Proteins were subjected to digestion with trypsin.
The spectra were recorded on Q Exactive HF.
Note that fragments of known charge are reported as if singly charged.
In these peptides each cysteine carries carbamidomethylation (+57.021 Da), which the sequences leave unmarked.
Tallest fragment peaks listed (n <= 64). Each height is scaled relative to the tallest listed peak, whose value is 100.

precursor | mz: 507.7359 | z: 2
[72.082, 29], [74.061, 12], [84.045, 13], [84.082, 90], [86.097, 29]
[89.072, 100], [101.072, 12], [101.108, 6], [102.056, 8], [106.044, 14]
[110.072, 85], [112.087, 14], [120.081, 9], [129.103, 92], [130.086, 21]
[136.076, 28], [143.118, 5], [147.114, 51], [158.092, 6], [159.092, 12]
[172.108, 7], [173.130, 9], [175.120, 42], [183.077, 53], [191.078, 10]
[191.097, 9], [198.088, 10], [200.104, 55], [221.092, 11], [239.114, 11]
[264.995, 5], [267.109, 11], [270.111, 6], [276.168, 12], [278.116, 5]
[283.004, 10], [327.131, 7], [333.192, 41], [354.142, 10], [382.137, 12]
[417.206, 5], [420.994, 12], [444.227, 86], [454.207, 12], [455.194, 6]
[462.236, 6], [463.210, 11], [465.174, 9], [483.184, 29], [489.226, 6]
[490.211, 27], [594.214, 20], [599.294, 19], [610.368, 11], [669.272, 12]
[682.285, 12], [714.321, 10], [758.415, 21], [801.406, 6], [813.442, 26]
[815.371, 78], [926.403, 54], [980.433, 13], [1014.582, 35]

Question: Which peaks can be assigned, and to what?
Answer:
74.061	imm T
84.045	imm E-H2O
84.082	imm K-NH3
101.072	imm Q
101.108	imm K
102.056	imm E
110.072	imm H
129.103	y1-H2O
130.086	y1-NH3
147.114	y1
159.092	imm W
172.108	a2
183.077	b2-NH3
200.104	b2
239.114	internal-HE-CO
267.109	internal-HE
333.192	y2
354.142	internal-TDH
382.137	internal-DHE
444.227	y3-H2O
462.236	y3
463.210	y7-H2O²⁺
483.184	internal-TDHE
599.294	y4
682.285	b6
714.321	y5
815.371	y6
926.403	y7-NH3

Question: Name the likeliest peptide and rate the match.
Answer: {"AQTDHEWK": "99%"}

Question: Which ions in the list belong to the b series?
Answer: b2 and b6.